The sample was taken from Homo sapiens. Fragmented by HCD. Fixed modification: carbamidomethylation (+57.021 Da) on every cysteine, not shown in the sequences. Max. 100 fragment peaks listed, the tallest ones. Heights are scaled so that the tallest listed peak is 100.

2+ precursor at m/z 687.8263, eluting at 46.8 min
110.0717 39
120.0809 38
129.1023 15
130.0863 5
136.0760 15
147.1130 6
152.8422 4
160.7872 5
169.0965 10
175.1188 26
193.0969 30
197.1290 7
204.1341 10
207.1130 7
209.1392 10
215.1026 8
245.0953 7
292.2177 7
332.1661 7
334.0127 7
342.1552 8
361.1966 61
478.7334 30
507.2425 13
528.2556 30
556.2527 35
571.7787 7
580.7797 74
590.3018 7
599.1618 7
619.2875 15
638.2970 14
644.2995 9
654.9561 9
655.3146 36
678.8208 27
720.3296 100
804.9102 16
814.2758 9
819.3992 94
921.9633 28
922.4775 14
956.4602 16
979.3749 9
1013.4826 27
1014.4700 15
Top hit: VDFGHVTEEWR
Assignment confidence: 99%
Alternative assignments: none
Monoisotopic mass: 1373.6364 Da; Precursor mass error: +1.2 ppm; Matched intensity: 72%; Bond coverage: 9 of 10; Source protein: Synaptotagmin-1 (SYT1, P21579); Location: 251-261
Labelled peaks: {"imm. H": 110.0717, "imm. F": 120.0809, "y1": 175.1188, "b2": 215.1026, "internal FGH": 342.1552, "y2": 361.1966, "y7²⁺": 478.7334, "y8²⁺": 507.2425, "a5": 528.2556, "b5": 556.2527, "y9-H2O²⁺": 571.7787, "y9²⁺": 580.7797, "y4": 619.2875, "y10²⁺": 638.2970, "b6": 655.3146, "precursor-H2O²⁺": 678.8208, "y5": 720.3296, "y6": 819.3992, "y7": 956.4602, "y8": 1013.4826}